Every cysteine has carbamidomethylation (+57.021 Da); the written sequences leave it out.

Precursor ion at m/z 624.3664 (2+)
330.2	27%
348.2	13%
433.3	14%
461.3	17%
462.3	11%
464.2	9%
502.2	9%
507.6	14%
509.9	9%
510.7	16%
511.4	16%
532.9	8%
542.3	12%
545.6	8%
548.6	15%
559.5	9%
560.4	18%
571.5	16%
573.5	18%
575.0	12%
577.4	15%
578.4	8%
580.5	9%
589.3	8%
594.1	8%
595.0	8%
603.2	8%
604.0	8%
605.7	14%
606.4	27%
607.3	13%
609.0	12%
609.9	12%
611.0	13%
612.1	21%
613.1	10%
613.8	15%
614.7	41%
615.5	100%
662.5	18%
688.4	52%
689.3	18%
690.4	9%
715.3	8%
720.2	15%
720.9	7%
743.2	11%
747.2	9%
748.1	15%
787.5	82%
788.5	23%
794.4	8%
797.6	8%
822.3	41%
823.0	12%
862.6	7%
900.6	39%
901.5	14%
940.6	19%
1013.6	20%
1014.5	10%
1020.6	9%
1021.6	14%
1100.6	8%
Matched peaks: 330.2 b3-H2O, 348.2 b3, 433.3 a4, 461.3 b4, 507.6 y9²⁺, 560.4 b5, 573.5 y5, 615.5 prec-H2O²⁺, 688.4 y6, 689.3 y6 M+1, 787.5 y7, 788.5 y7 M+1, 900.6 y8, 901.5 y8 M+1, 1013.6 y9, 1014.5 y9 M+1, 1100.6 y10
Interpretation: FSLLVDDLVVK
ID confidence: 99%
PTMs: none
Error: +0.8 ppm

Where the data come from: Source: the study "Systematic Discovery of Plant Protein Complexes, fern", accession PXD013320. The sample originates from Ceratopteris richardii. Conditions of this sample: run type: fraction series; material: frond extract; extract: native extract, size exclusion chromatography. The sample was digested using trypsin. Instrument: Orbitrap Fusion. Low-resolution MS/MS; allow 0.5 m/z on fragment masses.